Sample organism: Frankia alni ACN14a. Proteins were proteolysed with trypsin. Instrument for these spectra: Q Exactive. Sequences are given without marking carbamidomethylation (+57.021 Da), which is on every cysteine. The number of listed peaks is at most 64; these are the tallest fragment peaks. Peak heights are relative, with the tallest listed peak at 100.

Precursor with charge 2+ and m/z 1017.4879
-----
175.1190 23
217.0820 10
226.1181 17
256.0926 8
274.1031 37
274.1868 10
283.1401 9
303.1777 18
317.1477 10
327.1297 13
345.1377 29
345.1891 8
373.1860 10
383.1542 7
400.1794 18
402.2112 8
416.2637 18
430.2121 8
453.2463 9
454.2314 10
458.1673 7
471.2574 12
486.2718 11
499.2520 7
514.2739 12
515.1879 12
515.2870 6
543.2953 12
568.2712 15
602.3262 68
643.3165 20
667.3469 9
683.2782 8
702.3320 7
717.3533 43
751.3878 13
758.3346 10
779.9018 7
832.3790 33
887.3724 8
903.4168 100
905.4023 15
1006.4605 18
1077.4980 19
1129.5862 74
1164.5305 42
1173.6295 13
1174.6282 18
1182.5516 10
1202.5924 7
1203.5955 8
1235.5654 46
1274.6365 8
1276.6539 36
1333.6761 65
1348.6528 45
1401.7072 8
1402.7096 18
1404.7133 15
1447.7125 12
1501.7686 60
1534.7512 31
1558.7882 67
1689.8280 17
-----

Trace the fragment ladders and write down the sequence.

Precursor record: m/z 1017.4879 | charge 2+ | neutral mass 2032.961 Da.

y series, reading in from the C-terminus, initial value water plus a proton (19.018):
y1 175.1190: +156.1012 = R
y(n) 303.1777: +128.0587 = maybe Q, or A + G; order not shown
y(n) 416.2637: +113.0860 = L/I
y(n) 602.3262: +186.0625 = maybe W, or A + D, or E + G; order not shown
y(n) 717.3533: +115.0271 = D
y(n) 832.3790: +115.0257 = D
y(n) 903.4168: +71.0378 = A
y(n) 1129.5862: +226.1694 = a mass that would fit L/I + L/I
y(n) 1276.6539: +147.0677 = F
y(n) 1333.6761: +57.0222 = G
y(n) 1404.7133: +71.0372 = A
y(n) 1501.7686: +97.0553 = P
y(n) 1558.7882: +57.0196 = G
y(n) 1689.8280: +131.0398 = M
Going from the last y ion to the whole peptide (MH+): 344.14 = a gap, left open

b series (read from the N-terminus; start 1.007, a proton):
b2 217.0820: +216.0747 = maybe D + T, or E + S; order not shown
b3 274.1031: +57.0211 = G
b4 345.1377: +71.0346 = A
b(n) 1202.5924: +857.4547 = a gap, left open

Partial sequence: (216.0747 Da)GAMGPAGF(226.1694 Da)ADD(186.0625 Da)L(128.0587 Da)R. Leu and Ile weigh the same, so both are written L.

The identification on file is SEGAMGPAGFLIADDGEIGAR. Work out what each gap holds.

216.0747 = SE (calculated 216.075)
226.1694 = LI (calculated 226.168)
186.0625 = GE (calculated 186.064)
128.0587 = GA (calculated 128.059)
Peptide mass: 2032.952 Da (calculated).

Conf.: very strong
Fragment ions: {"y1": 175.12, "y3": 303.18, "y4": 416.26, "y6": 602.33, "y7": 717.35, "y8": 832.38, "y9": 903.42, "y11": 1129.59, "y12": 1276.65, "y13": 1333.68, "y13^2+": 667.35, "y14": 1404.71, "y15": 1501.77, "y15^2+": 751.39, "y16": 1558.79, "y16^2+": 779.90, "y17": 1689.83, "b2": 217.08, "b3": 274.10, "b4": 345.14, "b13": 1202.59, "b3-H2O": 256.09, "b4-H2O": 327.13, "b5-H2O": 458.17, "b6-H2O": 515.19, "b8-H2O": 683.28, "b10-H2O": 887.37, "a4": 317.15, "int(GPA)": 226.12, "int(GPAG)": 283.14, "int(PAGF)": 373.19, "int(PAGFL)": 486.27, "b13 isotope": 1203.60}